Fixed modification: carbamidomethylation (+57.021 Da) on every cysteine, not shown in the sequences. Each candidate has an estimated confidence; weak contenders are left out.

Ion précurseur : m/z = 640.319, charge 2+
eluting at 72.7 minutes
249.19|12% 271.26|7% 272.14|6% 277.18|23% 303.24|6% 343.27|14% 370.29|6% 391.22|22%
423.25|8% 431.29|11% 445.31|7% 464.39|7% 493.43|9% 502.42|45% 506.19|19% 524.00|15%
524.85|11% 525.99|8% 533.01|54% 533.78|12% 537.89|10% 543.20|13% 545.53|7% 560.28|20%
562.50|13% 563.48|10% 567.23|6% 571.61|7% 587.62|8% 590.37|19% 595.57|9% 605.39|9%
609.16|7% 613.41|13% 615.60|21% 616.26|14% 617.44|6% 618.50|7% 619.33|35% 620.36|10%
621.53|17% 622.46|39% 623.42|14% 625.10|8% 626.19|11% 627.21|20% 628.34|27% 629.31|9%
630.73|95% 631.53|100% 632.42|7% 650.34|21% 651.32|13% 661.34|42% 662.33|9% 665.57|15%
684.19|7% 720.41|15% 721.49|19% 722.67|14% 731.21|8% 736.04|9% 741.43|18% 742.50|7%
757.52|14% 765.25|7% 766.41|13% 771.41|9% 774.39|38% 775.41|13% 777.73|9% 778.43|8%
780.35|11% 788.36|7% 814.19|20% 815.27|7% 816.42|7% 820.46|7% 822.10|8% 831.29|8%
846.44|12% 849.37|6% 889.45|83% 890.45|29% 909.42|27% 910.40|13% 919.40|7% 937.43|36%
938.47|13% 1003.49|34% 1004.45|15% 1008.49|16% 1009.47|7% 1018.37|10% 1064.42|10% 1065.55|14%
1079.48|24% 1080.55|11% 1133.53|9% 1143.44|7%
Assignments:
ion	m/z
y2	303.24
y3	431.29
y4	560.28
y5	661.34
y6	774.39
y7	937.43
y8	1008.49
y9	1065.55
b3	272.14
b4	343.27
b5	506.19
b6	619.33
b7	720.41
b8	849.37
y4-NH3	543.20
y7-H2O	919.40
b8-H2O	831.29
precursor-H2O++	631.53
b6 13C	620.36
y5 13C	662.33
y6 13C	775.41
y7 13C	938.47
y8 13C	1009.47
Proposed peptide: DVGAYLTEQQR
Conf.: 0.99
Modifications: none
Chemical formula: C54H86N16O20
Calculated mass: 1278.6204 Da
Bonds covered: 8 of 10
Precursor neutral mass: 1278.623 Da
Order not fixed by the main ion series: D1-V2, Q10-R11

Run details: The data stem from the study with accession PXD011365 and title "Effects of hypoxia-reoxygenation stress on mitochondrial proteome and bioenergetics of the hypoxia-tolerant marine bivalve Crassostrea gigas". Material from Magallana gigas was analysed. Sample details: material: gill mitochondria; extract: phosphoprotein-enriched mitochondrial proteins. The peptides come from proteins digested with trypsin. Peptide fragmentation: CID. Fragment masses are of low resolution, good to about 0.5 m/z.